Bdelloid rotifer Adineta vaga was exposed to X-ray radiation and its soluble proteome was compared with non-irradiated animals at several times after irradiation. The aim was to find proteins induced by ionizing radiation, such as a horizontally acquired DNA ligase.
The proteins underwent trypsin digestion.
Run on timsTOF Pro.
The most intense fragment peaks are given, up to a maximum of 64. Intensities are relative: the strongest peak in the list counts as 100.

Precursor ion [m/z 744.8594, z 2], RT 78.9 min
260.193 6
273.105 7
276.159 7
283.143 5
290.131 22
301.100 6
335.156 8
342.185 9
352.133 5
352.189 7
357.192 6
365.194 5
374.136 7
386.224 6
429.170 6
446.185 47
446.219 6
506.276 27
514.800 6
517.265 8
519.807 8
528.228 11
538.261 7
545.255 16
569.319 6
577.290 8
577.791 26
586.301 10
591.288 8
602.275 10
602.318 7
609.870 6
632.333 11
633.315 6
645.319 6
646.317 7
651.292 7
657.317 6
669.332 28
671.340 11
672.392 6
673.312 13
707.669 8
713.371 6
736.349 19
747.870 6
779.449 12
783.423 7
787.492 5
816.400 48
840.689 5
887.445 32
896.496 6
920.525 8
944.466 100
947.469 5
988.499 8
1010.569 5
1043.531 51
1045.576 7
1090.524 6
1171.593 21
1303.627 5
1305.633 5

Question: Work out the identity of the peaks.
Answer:
- 506.276: y(4)+
- 669.332: y(5)+ +Y
- 816.400: y(6)+ +F
- 887.445: y(7)+ +A
- 944.466: y(8)+ +G
- 1043.531: y(9)+ +V
- 1171.593: y(10)+ +Q
- 586.301: y(10)++
- 446.185: b(3)+ +WMQ
- 545.255: b(4)+ +V
- 602.275: b(5)+ +G
- 673.312: b(6)+ +A
- 577.290: y(10)-H2O++
- 577.791: y(10)-NH3++
- 528.228: b(4)-NH3+
- 290.131: a(2)+
- 645.319: a(6)+
- 736.349: precursor-NH3++

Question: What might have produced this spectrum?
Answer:
* WMQVGAFYPFSR: 0.99

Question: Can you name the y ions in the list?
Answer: y4, y5, y6, y7, y8, y9 and y10.

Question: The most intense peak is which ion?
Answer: Peak at m/z 944.466, assigned y(8)+: the last 8 residues (GAFYPFSR), charge 1+.

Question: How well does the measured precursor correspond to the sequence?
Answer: Expected m/z 744.8583; deviation +1.5 ppm.